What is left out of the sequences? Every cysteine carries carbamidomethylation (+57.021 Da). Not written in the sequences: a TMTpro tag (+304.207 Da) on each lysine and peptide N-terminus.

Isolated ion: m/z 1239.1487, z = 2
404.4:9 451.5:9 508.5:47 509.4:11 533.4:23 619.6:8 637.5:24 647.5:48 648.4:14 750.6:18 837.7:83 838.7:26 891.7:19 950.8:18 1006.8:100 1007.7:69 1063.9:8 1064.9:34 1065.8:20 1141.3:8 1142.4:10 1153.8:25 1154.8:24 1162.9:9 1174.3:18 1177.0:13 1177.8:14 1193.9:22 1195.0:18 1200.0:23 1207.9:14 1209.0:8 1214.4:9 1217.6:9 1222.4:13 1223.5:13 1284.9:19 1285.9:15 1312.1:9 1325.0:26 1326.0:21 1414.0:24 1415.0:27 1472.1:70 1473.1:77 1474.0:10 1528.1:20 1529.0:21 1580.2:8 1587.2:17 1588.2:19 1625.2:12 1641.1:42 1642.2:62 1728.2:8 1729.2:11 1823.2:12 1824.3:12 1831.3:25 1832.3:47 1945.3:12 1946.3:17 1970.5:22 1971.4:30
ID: VENPFDFMENISLEGK, probability 0.99
Chemical formula: C99[13C]14H175N21[15N]4O34S | Precursor error: +0.9 ppm | Share of listed intensity explained: 72% | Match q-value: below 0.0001 | Source protein: Ribonucleoside-diphosphate reductase subunit M2 (RRM2, P31350) | Protein positions: 343-358
Ions assigned: b6 (1006.8), y5 (837.7), y10 iso1 (1473.1), y10 (1472.1), b6 iso1 (1007.7), b3 (647.5), y2 (508.5), b11 (1641.1), y7 (1064.9), b9 iso1 (1415.0), y9 (1325.0), y5 iso1 (838.7), y13 (1831.3), b7 (1153.8), b9 (1414.0), y3 (637.5), b2 (533.4), y8 (1193.9), b10 iso1 (1529.0), y9 iso1 (1326.0), b10 (1528.1), y7 iso1 (1065.8), y11 iso1 (1588.2), b8 (1284.9), b5 (891.7), y4 (750.6), y6 (950.8), y8 iso1 (1195.0), y11 (1587.2), b8 iso1 (1285.9), b3 iso1 (648.4), b13-H2O iso1 (1824.3), b13-H2O (1823.2), y14 (1945.3), y2 iso1 (509.4), y1 (451.5), b1 (404.4), a3 or y3-H2O (619.6), b12 (1728.2)

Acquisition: The sample material stems from Homo sapiens. Conditions of this sample: strain: Ramos; material: cells. The sample was digested using trypsin. Dissociation method: CID. Fragment m/z values are accurate only to about 0.5.